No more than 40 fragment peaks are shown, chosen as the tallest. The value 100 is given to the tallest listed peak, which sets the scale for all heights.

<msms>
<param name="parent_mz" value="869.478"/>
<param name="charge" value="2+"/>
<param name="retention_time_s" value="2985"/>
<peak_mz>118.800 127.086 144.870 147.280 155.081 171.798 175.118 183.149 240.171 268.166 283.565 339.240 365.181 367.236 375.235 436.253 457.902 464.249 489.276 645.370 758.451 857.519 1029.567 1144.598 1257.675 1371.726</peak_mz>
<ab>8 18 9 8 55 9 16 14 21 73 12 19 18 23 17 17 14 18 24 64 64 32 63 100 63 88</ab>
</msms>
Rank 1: GPLVNLDGDVIGVNSLR, probability 99%
PTMs: none
Formula: C75H128N22O25
Theoretical neutral mass: 1736.9421 Da
Cleavages seen: 12 of 16
Protein: Serine protease HTRA4 (HTRA4, P83105)
Taxon: Homo sapiens
Observed mass: 1736.941 Da
Peaks accounted for:
- a2, 127.086
- b2, 155.081
- y1, 175.118
- a3, 240.171
- b3, 268.166
- a4, 339.240
- b4, 367.236
- y3, 375.235
- b5-NH3, 464.249
- y4, 489.276
- y6, 645.370
- y7, 758.451
- y8, 857.519
- y10, 1029.567
- y11, 1144.598
- y12, 1257.675
- y13, 1371.726

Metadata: Sample source (organism): Homo sapiens. MS/MS fragmentation: HCD.